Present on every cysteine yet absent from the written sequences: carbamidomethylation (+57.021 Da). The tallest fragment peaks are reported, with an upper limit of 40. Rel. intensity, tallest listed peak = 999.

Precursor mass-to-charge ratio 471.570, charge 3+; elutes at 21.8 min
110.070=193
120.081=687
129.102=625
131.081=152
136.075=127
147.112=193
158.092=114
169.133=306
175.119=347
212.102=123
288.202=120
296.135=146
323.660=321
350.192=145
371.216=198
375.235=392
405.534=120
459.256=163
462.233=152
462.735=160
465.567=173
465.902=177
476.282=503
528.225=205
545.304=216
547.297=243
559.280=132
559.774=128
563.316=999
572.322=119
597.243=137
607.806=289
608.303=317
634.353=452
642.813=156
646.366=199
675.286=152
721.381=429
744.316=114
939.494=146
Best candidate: QCGKAFSASTSLR, confident
PTMs: only the fixed ones
Elemental formula: C58H97N19O20S
Monoisotopic mass: 1411.6878 Da
Explained intensity: 54%
Backbone bonds with an ion: 9 of 12
Observed mass: 1411.688 Da
Peak annotations: Imm-F = 120.081 | y(1)-17 = 158.092 | y(1) = 175.119 | y(2) = 288.202 | y(3) = 375.235 | y(4)-17 = 459.256 | prec-18(3+) = 465.567 | prec-17(3+) = 465.902 | y(4) = 476.282 | b(5)-17 = 528.225 | y(5)-18 = 545.304 | y(5) = 563.316 | y(6) = 634.353 | y(12)(2+) = 642.813 | b(6)-17 = 675.286 | y(7) = 721.381 | y(9) = 939.494

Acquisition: Experimental condition: run type: standard. The fragmentation method was HCD. Origin: chemical peptide synthesis.